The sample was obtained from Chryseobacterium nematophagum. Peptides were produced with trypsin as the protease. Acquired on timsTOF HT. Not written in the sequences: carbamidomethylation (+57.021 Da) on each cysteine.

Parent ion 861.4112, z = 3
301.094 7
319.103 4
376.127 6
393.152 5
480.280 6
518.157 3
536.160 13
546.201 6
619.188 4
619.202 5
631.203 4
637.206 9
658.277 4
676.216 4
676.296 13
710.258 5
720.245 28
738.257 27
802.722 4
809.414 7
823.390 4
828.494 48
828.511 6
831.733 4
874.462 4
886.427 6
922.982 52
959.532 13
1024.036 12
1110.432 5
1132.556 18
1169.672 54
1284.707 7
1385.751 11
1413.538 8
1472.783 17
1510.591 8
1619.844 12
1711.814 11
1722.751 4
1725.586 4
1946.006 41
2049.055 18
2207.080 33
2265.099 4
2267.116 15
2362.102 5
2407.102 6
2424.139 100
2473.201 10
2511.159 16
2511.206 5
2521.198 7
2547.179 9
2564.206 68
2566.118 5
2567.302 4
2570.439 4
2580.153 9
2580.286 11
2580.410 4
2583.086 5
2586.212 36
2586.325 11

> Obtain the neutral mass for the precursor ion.
Multiplying (m/z − 1.00728) by 3 gives a neutral mass of 2581.212 Da.

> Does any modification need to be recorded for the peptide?
None.

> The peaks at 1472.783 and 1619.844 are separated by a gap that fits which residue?
Subtraction gives 147.061, which matches the residue mass of phenylalanine (F) (147.068).

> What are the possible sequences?
ASCGCTTPQFSTDPIMPGKSAQIK (99%)

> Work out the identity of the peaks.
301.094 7 b3-H2O+
319.103 4 b3+
376.127 6 b4+
393.152 5 ?
480.280 6 y9++
518.157 3 b5-H2O+
536.160 13 b5+
546.201 6 ?
619.188 4 ?
619.202 5 b6-H2O+
631.203 4 ?
637.206 9 b6+
658.277 4 ?
676.216 4 ?
676.296 13 internal-PQFSTD
710.258 5 a7+
720.245 28 b7-H2O+
738.257 27 b7+
802.722 4 ?
809.414 7 ?
823.390 4 ?
828.494 48 y8+
828.511 6 ?
831.733 4 ?
874.462 4 y16++
886.427 6 ?
922.982 52 y17++
959.532 13 y9+
1024.036 12 y19++
1110.432 5 b10+
1132.556 18 y21++
1169.672 54 y11+
1284.707 7 y12+
1385.751 11 y13+
1413.538 8 b13+
1472.783 17 y14+
1510.591 8 b14+
1619.844 12 y15+
1711.814 11 ?
1722.751 4 ?
1725.586 4 ?
1946.006 41 y18+
2049.055 18 ?
2207.080 33 y20+
2265.099 4 ?
2267.116 15 ?
2362.102 5 ?
2407.102 6 y22-NH3+
2424.139 100 y22+
2473.201 10 ?
2511.159 16 y23+
2511.206 5 ?
2521.198 7 ?
2547.179 9 ?
2564.206 68 ?
2566.118 5 ?
2567.302 4 ?
2570.439 4 ?
2580.153 9 ?
2580.286 11 ?
2580.410 4 ?
2583.086 5 ?
2586.212 36 ?
2586.325 11 ?

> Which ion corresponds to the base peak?
m/z 2424.139 is due to y22+, that is, the last 22 residues (CGCTTPQFSTDPIMPGKSAQIK), charge 1+.

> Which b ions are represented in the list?
b3, b4, b5, b6, b7, b10, b13 and b14.

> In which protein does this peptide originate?
DUF1573 domain-containing protein (D1631_06725, A0A3M7TDI0), residues 61 to 84; it is shared, with other genes numbering 1.

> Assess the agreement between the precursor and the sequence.
The m/z calculates to 861.4064, so the error is +5.5 ppm.